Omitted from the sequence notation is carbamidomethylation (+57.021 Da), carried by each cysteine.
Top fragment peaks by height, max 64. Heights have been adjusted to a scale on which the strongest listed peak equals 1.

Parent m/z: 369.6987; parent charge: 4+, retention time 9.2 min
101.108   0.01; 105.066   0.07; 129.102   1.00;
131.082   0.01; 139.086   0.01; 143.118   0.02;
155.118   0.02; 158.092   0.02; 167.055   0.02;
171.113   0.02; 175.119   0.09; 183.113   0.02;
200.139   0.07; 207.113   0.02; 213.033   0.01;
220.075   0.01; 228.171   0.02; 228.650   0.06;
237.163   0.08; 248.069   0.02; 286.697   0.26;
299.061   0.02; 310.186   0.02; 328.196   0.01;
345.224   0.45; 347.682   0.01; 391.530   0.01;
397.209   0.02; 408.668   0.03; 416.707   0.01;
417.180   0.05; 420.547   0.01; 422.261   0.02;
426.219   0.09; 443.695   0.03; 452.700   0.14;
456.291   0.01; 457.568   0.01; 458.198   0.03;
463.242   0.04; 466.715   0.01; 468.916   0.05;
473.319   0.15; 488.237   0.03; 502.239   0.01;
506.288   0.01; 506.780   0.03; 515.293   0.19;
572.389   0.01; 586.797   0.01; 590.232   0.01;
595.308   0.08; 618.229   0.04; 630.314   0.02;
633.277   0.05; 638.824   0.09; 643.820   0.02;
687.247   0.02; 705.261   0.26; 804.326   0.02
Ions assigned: 101.108 = immonium K; 143.118 = int GI-CO; 158.092 = y1-NH3; 171.113 = int GI; 175.119 = y1; 183.113 = b2-NH3; 200.139 = b2; 220.075 = int SC-CO; 228.171 = int VK; 228.650 = y4-NH3^2; 237.163 = y4^2; 248.069 = int SC; 286.697 = y5^2; 328.196 = y3-NH3; 345.224 = y3; 397.209 = y10^3; 422.261 = y7^2; 426.219 = y11^3; 443.695 = b8-H2O^2; 452.700 = b8^2; 456.291 = y4-NH3; 458.198 = int GERD; 468.916 = y12^3; 473.319 = y4; 502.239 = b9^2; 506.288 = y9-H2O^2; 506.780 = y9-NH3^2; 515.293 = y9^2; 572.389 = y5; 586.797 = y10-NH3^2; 595.308 = y10^2; 630.314 = y11-NH3^2; 638.824 = y11^2
Possible identities: {"AKSCGERDVKGIR": "99%"}
Calculated mass: 1474.7674 Da | From protein: Mitogen-activated protein kinase kinase kinase 5 (MAP3K5, Q99683) | Residues: 1002-1014 | Precursor neutral mass: 1474.766 Da | Stretches of unproven order: G5-E6, R7-D8, G11-I12

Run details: The biological material was derived from Homo sapiens. Recorded for this sample: tag: TAP. Protease used: trypsin. Tandem mass spectra were obtained by HCD.